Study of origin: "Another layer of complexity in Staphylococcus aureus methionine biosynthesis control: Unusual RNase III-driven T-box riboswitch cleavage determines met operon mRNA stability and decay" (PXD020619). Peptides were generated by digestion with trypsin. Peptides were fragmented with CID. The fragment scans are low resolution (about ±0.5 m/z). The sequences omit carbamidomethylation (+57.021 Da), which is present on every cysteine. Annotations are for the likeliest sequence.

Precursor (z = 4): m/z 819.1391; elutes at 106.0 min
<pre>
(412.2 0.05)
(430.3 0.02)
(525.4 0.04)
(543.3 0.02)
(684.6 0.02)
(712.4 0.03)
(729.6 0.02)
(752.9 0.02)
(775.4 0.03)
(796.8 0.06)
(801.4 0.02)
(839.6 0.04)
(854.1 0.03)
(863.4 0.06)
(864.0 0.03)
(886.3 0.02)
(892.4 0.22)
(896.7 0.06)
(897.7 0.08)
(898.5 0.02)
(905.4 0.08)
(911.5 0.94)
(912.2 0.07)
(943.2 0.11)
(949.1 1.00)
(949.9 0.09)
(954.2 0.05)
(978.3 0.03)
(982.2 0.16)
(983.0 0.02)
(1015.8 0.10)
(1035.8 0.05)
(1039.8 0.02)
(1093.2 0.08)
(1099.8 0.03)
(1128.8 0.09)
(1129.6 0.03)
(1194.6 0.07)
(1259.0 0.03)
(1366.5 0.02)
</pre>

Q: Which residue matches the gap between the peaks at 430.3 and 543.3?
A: Peak-to-peak difference 113.0; matches leucine or isoleucine (L/I), residue mass 113.1.

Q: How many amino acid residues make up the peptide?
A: Peptide length = 32 residues.

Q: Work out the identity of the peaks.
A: b5-18 at 412.2 | b5 at 430.3 | b6-18 at 525.4 | b6 at 543.3 | b16-18^2 at 775.4 | y23^3 at 839.6 | y16^2 at 854.1 | y25^3 at 892.4 | y17^2 at 897.7 | y26-18^3 or y26-17^3 at 905.4 | y26^3 at 911.5 | y27-18^3 or y27-17^3 at 943.2 | y27^3 at 949.1 | y18^2 at 954.2 | b19^2 at 978.3 | y28^3 at 982.2 | y29^3 or b30-18^3 at 1015.8 | y19^2 at 1035.8 | y20^2 at 1093.2 | y21^2 at 1128.8

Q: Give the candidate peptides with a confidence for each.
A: TGATVIGSAEMADYLSSYHGVENVHGMNIGGK(+8) (confidence 0.99)

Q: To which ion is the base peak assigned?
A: m/z 949.1 corresponds to y27^3, i.e. the last 27 residues (IGSAEMADYLSSYHGVENVHGMNIGGK), charge 3+.

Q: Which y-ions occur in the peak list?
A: y16, y17, y18, y19, y20, y21, y23, y25, y26, y27 and y28.

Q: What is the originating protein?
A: UPF0173 metal-dependent hydrolase NWMN_1601 (NWMN_1601, A6QHP1), residues 64 to 95.